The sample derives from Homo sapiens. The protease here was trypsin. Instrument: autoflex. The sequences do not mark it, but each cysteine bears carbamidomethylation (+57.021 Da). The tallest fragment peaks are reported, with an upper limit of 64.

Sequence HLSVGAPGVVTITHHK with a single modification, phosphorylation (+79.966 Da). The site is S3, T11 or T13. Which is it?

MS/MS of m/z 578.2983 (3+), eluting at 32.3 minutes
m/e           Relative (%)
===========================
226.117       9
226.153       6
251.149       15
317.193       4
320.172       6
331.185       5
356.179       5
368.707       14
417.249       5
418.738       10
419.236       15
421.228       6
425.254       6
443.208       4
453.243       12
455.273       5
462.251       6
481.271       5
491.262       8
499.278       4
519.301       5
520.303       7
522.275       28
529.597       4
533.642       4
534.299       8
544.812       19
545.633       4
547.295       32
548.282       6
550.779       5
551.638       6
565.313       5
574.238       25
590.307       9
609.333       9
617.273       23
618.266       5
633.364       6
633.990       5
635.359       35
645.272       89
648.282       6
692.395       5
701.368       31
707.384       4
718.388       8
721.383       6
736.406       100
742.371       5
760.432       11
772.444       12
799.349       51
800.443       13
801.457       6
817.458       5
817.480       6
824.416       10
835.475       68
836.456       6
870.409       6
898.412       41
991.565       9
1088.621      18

The modified residue is S3: HLS(+79.97)VGAPGVVTITHHK. The modification must be on S3, not on T11, to fit b6 at 645.272, y6 at 736.406 and y7 at 835.475. S3, not T13, is consistent with b6 at 645.272, y6 at 736.406 and y7 at 835.475.

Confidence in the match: 0.99
Fragment annotation:
421.228  y3
522.275  y4
635.359  y5
736.406  y6
368.707  y6++
835.475  y7
991.565  y9
1088.621  y10
544.812  y10++
251.149  b2
574.238  b5
645.272  b6
799.349  b8
898.412  b9
817.458  y7-H2O
320.172  b3-H3PO4
419.236  b4-H3PO4
547.295  b6-H3PO4
701.368  b8-H3PO4
800.443  b9-H3PO4
226.117  int. GAP
453.243  int. TITH